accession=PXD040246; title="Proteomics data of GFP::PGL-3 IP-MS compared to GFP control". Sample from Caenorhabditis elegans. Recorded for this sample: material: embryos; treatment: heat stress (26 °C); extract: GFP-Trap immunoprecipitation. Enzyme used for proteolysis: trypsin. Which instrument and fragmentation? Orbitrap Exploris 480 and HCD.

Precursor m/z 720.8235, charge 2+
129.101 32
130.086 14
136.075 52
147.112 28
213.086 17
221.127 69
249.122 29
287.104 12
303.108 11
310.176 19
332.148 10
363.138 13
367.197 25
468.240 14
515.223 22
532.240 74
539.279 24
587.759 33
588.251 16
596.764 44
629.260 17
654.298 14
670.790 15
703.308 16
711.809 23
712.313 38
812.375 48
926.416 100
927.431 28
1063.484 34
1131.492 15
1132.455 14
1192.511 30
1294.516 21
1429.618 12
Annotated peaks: 147.112 (y1 +K), 310.176 (y2 +Y), 367.197 (y3 +G), 468.240 (y4 +T), 539.279 (y5 +A), 654.298 (y6 +D), 812.375 (y8 +SA), 926.416 (y9 +N), 1063.484 (y10 +H), 532.240 (y10++), 1192.511 (y11 +E), 596.764 (y11++), 249.122 (b2 +TF), 515.223 (b4 +EH), 629.260 (b5 +N), 1294.516 (b12), 129.101 (y1-H2O), 130.086 (y1-NH3), 587.759 (y11-H2O++), 588.251 (y11-NH3++), 221.127 (a2), 711.809 (precursor-H2O++), 712.313 (precursor-NH3++), 136.075 (Y immonium)
Putative peptide: TFEHNSADATGYK, very strong, 99%
Modified residues: none | Share of listed intensity explained: 84% | Cleavages seen: 10 of 12 | Protein match: TPR_REGION domain-containing protein (CELE_Y76B12C.6, U4PBZ1) | Neutral mass: 1439.632 Da | Stretches of unproven order: T1-F2, S6-A7